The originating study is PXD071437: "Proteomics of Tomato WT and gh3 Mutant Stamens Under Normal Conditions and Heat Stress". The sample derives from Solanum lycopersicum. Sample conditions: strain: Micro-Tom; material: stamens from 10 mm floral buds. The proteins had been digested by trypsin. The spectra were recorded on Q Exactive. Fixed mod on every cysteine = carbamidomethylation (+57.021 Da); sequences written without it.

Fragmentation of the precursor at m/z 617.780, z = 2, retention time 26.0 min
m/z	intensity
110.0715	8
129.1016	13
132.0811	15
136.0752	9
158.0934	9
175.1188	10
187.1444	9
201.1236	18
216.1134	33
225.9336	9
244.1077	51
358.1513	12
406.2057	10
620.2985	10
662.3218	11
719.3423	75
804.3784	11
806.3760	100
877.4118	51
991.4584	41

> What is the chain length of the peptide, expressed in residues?
Peptide length = 13 residues.

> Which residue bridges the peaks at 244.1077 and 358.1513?
With a residue mass of 114.0429, asparagine (N) matches the gap of 114.0436.

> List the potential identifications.
- GWNASGGAQSSGR (near certain)

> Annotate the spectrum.
175.1188 y1+; 406.2057 y4+; 662.3218 y7+; 719.3423 y8+; 806.3760 y9+; 877.4118 y10+; 991.4584 y11+; 244.1077 b2+; 358.1513 b3+; 158.0934 y1-NH3+; 216.1134 a2+